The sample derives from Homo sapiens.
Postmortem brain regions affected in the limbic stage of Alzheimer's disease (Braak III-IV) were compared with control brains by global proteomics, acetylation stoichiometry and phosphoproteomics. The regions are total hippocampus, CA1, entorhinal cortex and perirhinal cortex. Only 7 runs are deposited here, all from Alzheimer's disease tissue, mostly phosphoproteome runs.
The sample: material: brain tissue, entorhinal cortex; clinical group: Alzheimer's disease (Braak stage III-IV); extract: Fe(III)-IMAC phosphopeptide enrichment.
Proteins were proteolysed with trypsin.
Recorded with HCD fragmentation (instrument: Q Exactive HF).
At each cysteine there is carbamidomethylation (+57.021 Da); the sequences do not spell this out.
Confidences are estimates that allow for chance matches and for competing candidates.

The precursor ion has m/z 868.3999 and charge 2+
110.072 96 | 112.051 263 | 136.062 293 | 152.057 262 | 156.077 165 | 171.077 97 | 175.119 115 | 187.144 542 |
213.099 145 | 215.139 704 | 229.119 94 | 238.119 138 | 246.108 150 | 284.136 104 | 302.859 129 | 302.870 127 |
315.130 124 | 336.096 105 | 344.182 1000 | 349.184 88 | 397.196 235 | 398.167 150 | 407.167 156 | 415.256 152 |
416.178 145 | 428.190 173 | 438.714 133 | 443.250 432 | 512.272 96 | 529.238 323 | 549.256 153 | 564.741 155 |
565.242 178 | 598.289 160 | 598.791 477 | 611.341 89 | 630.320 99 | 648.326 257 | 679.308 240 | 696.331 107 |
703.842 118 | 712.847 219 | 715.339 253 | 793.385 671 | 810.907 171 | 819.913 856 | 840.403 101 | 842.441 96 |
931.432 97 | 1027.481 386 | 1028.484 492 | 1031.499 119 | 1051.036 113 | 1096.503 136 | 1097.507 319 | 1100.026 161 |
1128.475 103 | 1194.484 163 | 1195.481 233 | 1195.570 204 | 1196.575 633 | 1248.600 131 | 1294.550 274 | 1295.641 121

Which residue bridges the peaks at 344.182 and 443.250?
The two peaks differ by 99.068; this matches valine (V), residue mass 99.068.

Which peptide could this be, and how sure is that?
TLEVVS(+79.97)PSQSVTGSAGH
Confidence: 0.99

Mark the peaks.
| m/z | ion |
|---|---|
| 110.07 | imm H |
| 156.08 | y1 |
| 187.14 | a2 |
| 213.10 | y2 |
| 215.14 | b2 |
| 246.11 | internal TGS |
| 284.14 | y3 |
| 344.18 | b3 |
| 415.26 | a4 |
| 428.19 | y5 |
| 443.25 | b4 |
| 529.24 | y6 |
| 598.29 | y13-H3PO4++ |
| 611.34 | b6-H3PO4 |
| 715.34 | y8 |
| 1027.48 | y11 |
| 1028.48 | y11 isotope |
| 1096.50 | y12-H3PO4 |
| 1194.48 | y12 |
| 1195.48 | y12 isotope |
| 1195.57 | y13-H3PO4 |